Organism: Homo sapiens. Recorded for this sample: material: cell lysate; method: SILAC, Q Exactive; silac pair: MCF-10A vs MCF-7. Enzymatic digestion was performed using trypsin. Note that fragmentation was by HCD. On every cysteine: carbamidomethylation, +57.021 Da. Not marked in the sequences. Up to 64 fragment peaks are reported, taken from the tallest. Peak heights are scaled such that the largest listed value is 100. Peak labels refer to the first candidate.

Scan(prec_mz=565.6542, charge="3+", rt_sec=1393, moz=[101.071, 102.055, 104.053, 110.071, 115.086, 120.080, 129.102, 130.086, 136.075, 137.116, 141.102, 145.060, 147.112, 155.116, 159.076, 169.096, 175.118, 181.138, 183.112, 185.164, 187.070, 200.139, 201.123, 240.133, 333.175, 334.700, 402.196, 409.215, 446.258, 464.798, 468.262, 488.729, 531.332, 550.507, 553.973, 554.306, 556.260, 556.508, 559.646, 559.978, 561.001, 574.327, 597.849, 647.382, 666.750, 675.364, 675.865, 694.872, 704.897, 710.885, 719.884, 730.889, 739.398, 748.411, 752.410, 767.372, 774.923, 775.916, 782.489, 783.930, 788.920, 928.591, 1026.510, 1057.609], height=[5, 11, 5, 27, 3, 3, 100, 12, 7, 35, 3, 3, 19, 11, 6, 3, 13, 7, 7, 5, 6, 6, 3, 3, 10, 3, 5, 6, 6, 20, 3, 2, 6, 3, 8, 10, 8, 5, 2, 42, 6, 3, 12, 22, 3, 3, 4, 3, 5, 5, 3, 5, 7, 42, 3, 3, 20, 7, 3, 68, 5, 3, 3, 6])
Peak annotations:
147.11  y1
333.18  y3
446.26  y4
928.59  y8
464.80  y8++
597.85  y10++
647.38  y11++
704.90  y12++
748.41  y13++
783.93  y14++
200.14  b2
402.20  b4
767.37  b7
774.92  b14++
129.10  y1-H2O
130.09  y1-NH3
183.11  b2-NH3
559.65  precursor-H2O+++
559.98  precursor-NH3+++
159.08  internal AS
187.07  internal GE
102.06  imm. E
110.07  imm. H
Assignment: KASDVHEVRKVLGEK (firm)
Chemical formula: C73H127N23O23
Theoretical neutral mass: 1693.9475 Da
Explained intensity: 66%
Backbone bonds with an ion: 9 of 14
Source protein: Pyruvate kinase PKM (PKM, P14618)
Organism: Homo sapiens
Observed mass: 1693.941 Da
Residues whose order the peaks leave open: H6-E7, V8-V11, G13-E14